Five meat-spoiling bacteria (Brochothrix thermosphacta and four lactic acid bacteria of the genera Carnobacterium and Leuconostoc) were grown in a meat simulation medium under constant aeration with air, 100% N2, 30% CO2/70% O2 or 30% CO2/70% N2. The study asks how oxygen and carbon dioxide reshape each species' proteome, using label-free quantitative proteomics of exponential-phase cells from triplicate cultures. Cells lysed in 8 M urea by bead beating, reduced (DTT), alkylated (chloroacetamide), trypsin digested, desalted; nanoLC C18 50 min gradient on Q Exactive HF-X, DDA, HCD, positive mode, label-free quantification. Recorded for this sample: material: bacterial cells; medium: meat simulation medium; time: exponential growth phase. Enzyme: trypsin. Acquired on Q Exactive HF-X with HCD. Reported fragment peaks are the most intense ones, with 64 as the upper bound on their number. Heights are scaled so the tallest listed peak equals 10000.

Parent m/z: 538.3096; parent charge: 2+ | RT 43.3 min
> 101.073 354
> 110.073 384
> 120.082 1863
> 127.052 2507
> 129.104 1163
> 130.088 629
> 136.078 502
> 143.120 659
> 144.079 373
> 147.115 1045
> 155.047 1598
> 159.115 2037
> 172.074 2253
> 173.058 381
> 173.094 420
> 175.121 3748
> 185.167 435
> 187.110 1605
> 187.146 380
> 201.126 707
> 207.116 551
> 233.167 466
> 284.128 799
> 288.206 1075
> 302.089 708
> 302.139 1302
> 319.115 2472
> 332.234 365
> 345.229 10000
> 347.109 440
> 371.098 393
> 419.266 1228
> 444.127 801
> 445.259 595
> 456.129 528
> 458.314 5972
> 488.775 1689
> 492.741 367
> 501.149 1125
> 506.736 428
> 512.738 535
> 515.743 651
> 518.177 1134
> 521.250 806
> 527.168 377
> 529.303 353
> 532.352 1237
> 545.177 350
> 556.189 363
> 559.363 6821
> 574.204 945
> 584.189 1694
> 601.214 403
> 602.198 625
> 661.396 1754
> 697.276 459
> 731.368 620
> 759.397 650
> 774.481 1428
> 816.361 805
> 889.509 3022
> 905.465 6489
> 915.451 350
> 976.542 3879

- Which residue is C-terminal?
  K, that is, lysine.

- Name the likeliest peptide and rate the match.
  1) VSDLELSGKK	very high, 99%

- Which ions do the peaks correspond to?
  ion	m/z
y1-18	129.104
y1-17	130.088
y1	147.115
a2	159.115
b2	187.110
b3-18	284.128
b3	302.139
y3	332.234
y4	419.266
y8(2+)	445.259
y9(2+)	488.775
parent-18(2+)	529.303
y5	532.352
y6	661.396
y7	774.481
y8	889.509
y9	976.542